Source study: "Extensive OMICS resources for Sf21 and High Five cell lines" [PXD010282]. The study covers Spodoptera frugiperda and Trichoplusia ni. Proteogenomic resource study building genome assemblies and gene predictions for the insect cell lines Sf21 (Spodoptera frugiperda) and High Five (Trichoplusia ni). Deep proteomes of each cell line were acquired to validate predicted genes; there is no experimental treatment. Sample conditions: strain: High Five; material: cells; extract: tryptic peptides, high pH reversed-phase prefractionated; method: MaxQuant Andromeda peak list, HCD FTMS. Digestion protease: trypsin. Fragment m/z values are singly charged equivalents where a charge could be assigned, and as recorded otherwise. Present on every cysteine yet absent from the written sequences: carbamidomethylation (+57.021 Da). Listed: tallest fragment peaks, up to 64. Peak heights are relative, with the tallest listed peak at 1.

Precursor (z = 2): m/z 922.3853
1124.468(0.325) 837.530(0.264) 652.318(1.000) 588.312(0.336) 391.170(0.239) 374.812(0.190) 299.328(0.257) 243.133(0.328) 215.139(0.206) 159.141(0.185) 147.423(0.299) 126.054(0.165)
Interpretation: ELMAM[Oxidation]QAGNDDPFNM[Oxidation]K - toss-up, 40%; or ELM[Oxidation]AMQAGNDDPFNM[Oxidation]K - long shot, 20%
Too few site-determining ions to place the modification firmly.
Measured neutral mass: 1842.756 Da
Peak identities (first sequence): a_2 (215.139) | b_2 (243.133) | y_3-NH3 (391.170) | y_5-CH4SO (588.312) | y_5 (652.318) | y_10 (1124.468)